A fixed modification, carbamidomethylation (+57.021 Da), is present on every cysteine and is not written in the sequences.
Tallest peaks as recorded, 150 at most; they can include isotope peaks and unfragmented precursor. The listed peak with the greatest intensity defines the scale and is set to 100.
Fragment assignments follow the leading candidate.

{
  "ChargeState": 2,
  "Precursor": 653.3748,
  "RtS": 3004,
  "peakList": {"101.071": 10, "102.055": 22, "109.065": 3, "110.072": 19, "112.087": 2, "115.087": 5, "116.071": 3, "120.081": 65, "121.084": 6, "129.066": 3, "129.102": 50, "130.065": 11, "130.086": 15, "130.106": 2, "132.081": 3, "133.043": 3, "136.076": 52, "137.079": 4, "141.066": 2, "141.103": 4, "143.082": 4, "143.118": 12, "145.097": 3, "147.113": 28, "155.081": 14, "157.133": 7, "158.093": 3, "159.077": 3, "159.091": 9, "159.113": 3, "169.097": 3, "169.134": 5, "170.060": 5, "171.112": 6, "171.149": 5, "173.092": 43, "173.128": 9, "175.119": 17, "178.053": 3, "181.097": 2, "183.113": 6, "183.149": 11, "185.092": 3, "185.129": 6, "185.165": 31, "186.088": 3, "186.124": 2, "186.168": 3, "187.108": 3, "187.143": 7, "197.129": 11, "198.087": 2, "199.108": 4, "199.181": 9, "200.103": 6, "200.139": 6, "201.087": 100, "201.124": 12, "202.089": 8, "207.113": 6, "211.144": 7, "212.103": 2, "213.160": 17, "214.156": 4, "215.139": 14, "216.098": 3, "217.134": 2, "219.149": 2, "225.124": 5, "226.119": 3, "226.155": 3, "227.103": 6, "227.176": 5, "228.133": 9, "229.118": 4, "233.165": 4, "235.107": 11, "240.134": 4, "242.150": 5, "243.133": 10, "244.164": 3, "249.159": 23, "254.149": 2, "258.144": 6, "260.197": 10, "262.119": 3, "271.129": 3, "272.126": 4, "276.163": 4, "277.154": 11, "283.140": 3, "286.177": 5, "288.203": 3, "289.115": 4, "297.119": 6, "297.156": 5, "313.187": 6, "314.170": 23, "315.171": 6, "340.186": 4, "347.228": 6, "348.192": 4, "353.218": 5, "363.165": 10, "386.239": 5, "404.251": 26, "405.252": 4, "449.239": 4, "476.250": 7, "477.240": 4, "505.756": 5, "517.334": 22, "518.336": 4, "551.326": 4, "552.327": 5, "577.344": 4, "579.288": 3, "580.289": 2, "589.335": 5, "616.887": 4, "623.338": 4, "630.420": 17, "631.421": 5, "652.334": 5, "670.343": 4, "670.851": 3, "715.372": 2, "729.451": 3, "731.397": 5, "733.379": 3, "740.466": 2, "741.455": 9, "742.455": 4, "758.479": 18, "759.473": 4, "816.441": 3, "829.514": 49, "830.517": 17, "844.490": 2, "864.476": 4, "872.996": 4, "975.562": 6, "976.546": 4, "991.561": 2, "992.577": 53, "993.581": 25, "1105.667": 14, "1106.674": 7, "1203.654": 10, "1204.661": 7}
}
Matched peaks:
* 147.113 = y1
* 260.197 = y2
* 347.228 = y3
* 404.251 = y4
* 517.334 = y5
* 630.420 = y6
* 758.479 = y7
* 829.514 = y8
* 992.577 = y9
* 1105.667 = y10
* 201.087 = b2
* 314.170 = b3
* 477.240 = b4
* 129.102 = y1-18
* 130.086 = y1-17
* 386.239 = y4-18
* 740.466 = y7-18
* 741.455 = y7-17
* 173.092 = a2
* 286.177 = a3
* 449.239 = a4
* 143.118 = int(LG-28)
* 171.112 = int(LG)
* 173.128 = int(SL-28)
* 183.113 = int(SL-18)
* 199.181 = int(LL-28)
* 200.103 = int(AQ)
* 201.124 = int(SL)
* 207.113 = int(YA-28)
* 214.156 = int(QL-28)
* 215.139 = int(EI-28)
* 225.124 = int(EI-18)
* 227.176 = int(LL)
* 235.107 = int(YA)
* 240.134 = int(LGS-18)
* 242.150 = int(QL)
* 243.133 = int(EI)
* 249.159 = int(IY-28)
* 258.144 = int(LGS)
* 277.154 = int(IY)
* 313.187 = int(AQL)
* 348.192 = int(IYA)
* 363.165 = int(YAQ)
* 476.250 = int(IYAQ)
* 101.071 = imm Q
* 102.055 = imm E
* 136.076 = imm Y
* 130.106 = y1-18 isotope
* 137.079 = imm Y isotope
* 202.089 = b2 isotope
* 315.171 = b3 isotope
* 405.252 = y4 isotope
* 518.336 = y5 isotope
* 631.421 = y6 isotope
* 742.455 = y7-17 isotope
* 830.517 = y8 isotope
* 993.581 = y9 isotope
* 1106.674 = y10 isotope
Likeliest peptide: AEIYAQLLGSLK
Est. probability: 0.99
PTMs: none
Molecular formula: C60H100N14O18
Precursor error: +0.8 ppm
Share of listed intensity explained: 62%
Backbone bonds with an ion: 10 of 11
Measured neutral mass: 1304.735 Da
Stretches of unproven order: A1-E2

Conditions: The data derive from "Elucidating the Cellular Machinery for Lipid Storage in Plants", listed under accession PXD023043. This sample is of Nicotiana benthamiana origin. Sample conditions: material: leaf GFP affinity capture eluate; extract: GFP-Trap pull-down, in-gel trypsin digest. Digestion of the proteins employed trypsin. The spectra were recorded on Q Exactive.